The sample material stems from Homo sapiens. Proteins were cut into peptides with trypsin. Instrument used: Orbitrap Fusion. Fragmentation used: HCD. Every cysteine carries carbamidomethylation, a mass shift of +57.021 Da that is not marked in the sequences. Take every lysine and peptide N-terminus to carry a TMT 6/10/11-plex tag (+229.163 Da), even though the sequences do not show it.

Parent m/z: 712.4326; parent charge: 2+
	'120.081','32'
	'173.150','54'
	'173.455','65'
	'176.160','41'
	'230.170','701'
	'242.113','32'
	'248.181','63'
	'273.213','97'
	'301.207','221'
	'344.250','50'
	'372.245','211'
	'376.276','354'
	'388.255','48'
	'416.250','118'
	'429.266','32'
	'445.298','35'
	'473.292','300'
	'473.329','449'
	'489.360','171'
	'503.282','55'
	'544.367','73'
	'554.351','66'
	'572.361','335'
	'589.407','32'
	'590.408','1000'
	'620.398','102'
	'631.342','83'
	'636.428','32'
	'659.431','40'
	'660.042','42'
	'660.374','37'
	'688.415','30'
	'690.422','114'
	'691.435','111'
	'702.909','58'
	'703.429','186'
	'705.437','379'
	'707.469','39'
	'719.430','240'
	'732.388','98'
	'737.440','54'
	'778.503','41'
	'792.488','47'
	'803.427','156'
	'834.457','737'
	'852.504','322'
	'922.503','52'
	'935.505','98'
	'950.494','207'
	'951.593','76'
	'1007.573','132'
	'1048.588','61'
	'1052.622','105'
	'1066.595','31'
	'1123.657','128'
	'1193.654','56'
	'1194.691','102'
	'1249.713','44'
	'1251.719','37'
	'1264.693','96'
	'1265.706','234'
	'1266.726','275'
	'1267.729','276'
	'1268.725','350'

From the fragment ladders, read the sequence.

Given a precursor m/z of 712.4326 and a charge of 2+, the neutral mass equals 1422.851 Da.

y ions, from the C-terminus, starting at water plus a proton (19.018):
y1 376.276: +357.258 = K(+229.16)
y2 489.360: +113.084 = L/I
y3 590.408: +101.048 = T
y4 705.437: +115.029 = possibly D
y5 852.504: +147.067 = F
y7 1052.622: +200.118 = possibly L/I + S, or T + V
y8 1123.657: +71.035 = A
From the last y ion to the whole peptide (MH+): 300.20 = A with the terminal +229.16

b series, read from the N-terminus, starting from a proton (1.007):
b1 301.207: +300.200 = A with the terminal +229.16
b2 372.245: +71.038 = A
b3 473.292: +101.047 = T
b4 572.361: +99.069 = V
b5 719.430: +147.069 = F
b6 834.457: +115.027 = possibly D
b7 935.505: +101.048 = T
b8 1048.588: +113.083 = L/I
Subtract the last b ion from the whole peptide (MH+, less water): 357.26 = K(+229.16)

Partial sequence: AATVF[115.027 Da]TLK. L = Leu or Ile.

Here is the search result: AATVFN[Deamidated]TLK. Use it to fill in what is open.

N[Deamidated] accounts for the 115.027 gap (calc. 115.027).
Whole peptide: calculated 1422.849 Da, measured 1422.851.

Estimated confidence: firm
Assigned peaks: y1 376.276, y2 489.360, y3 590.408, y4 705.437, y5 852.504, y7 1052.622, y8 1123.657, b1 301.207, b2 372.245, b3 473.292, b4 572.361, b5 719.430, b6 834.457, b7 935.505, b8 1048.588, y4-NH3 688.415, b4-H2O 554.351, a1 273.213, a2 344.250, a3 445.298, a4 544.367, a5 691.435, precursor-H2O++ 703.429, immonium F 120.081, tag ion 230.170